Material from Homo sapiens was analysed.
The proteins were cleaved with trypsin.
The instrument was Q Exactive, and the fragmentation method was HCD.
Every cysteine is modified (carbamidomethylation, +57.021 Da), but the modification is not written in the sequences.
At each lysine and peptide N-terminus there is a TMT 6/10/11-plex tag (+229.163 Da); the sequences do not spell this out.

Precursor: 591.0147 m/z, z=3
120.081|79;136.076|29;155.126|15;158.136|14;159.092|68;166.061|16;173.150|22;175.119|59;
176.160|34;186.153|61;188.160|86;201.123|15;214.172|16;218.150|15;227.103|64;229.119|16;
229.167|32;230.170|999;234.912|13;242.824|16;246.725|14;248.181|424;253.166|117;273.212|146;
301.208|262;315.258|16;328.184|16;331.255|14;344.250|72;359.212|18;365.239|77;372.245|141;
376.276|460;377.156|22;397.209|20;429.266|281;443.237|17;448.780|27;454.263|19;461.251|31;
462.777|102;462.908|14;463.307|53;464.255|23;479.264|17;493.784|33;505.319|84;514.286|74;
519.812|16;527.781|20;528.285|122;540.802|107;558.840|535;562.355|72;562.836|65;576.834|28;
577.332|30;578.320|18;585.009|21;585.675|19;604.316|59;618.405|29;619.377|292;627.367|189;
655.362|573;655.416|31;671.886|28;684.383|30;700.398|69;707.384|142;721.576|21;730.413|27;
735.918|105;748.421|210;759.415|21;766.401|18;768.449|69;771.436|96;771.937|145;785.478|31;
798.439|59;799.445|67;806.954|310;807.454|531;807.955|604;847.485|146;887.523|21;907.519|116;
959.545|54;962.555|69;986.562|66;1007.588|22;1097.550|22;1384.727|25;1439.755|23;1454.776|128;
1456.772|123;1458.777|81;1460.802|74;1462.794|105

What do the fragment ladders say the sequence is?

Neutral mass 1770.022 Da (precursor m/z 591.0147, 3+).

y series (read from the C-terminus; start 19.018, water plus a proton):
y1 376.276: +357.258 = K(+229.16)
y2 562.355: +186.079 = W
y3 619.377: +57.022 = G
y4 748.421: +129.044 = E
y5 847.485: +99.064 = V
MH+ exceeds the last y ion by 923.54, corresponding to a stretch of undetermined residues

The b series is read from the N-terminus and starts from a proton (1.007):
b1 301.208: +300.201 = A with the terminal +229.16
b2 372.245: +71.037 = A
b3 429.266: +57.021 = G
b5 655.362: +226.096 = possibly E + P (order not shown)
b6 768.449: +113.087 = L/I

The complement of y 847.485 lies 156.10 from b 768.449: R

Putting the steps together: AAG(226.096 Da)LRVEGWK. This is not a full sequence. Any L could be I.

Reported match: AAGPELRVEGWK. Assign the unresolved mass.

226.096 Da is PE, whose residues add up to 226.095.
Calculated mass 1770.019 Da; observed 1770.022 Da.

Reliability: confident
Annotation: y1 = 376.28; y2 = 562.36; y3 = 619.38; y4 = 748.42; y5 = 847.49; y7^2 = 558.84; y9^2 = 671.89; y10^2 = 700.40; y11^2 = 735.92; b1 = 301.21; b2 = 372.25; b3 = 429.27; b5 = 655.36; b6 = 768.45; b7^2 = 462.78; b9^2 = 576.83; y4-H2O = 730.41; y6-NH3 = 986.56; y6-NH3^2 = 493.78; b7-NH3 = 907.52; b7-NH3^2 = 454.26; a1 = 273.21; a2 = 344.25; a5 = 627.37; prec-H2O^3 = 585.01; GPEL internal = 397.21; imm. W = 159.09; whole tag = 230.17; b9^2 13C = 577.33